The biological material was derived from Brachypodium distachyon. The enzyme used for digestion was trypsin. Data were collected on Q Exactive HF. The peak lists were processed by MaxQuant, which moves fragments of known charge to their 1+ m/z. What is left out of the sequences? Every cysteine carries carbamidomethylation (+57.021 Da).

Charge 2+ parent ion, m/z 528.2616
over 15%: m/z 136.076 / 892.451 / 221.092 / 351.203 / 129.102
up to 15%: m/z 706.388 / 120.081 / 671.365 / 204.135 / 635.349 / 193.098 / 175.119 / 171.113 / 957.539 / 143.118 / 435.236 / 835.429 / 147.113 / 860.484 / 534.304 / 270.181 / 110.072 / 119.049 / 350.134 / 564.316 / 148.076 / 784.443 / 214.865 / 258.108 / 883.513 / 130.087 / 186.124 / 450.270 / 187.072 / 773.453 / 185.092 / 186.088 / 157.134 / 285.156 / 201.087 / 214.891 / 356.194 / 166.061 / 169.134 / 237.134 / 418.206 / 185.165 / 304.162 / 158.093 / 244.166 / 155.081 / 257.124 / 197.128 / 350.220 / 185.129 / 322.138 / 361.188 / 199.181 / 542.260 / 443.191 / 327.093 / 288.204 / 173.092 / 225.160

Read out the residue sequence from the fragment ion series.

Precursor m/z 528.2616, charge 2+, neutral mass 1054.509 Da.

The y series goes from the C-terminus, and its starting value is water plus a proton (19.018):
y1 147.113: +128.095 = K
y2 204.135: +57.022 = G
y3 351.203: +147.068 = F
y4 450.270: +99.067 = V
y5 564.316: +114.046 = N
y6 635.349: +71.033 = A
y7 706.388: +71.039 = A
y8 835.429: +129.041 = E
y9 892.451: +57.022 = G
Mass difference, last y ion to MH+: 163.06 = Y

Series: b; read from: N-terminus; start: a proton (1.007):
b2 221.092: +220.085 = perhaps G + Y (order unknown)
b3 350.134: +129.042 = E

Spectrum assigned to YGEAANVFGK (calc. 1054.508 Da).

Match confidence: 0.99
Fragment ions: {"120.081": "imm. F", "129.102": "y1-H2O", "130.087": "y1-NH3", "136.076": "imm. Y", "147.113": "y1", "158.093": "int AN-CO", "173.092": "int EA-CO", "186.088": "int AN", "186.124": "y2-H2O", "187.072": "int GE", "193.098": "a2", "201.087": "int EA", "204.135": "y2", "221.092": "b2", "257.124": "int AAN", "258.108": "int GEA", "285.156": "int ANV", "322.138": "a3", "350.134": "b3", "351.203": "y3", "356.194": "int AANV", "361.188": "int NVF", "418.206": "int NVFG", "450.270": "y4", "564.316": "y5", "635.349": "y6", "706.388": "y7", "835.429": "y8", "892.451": "y9"}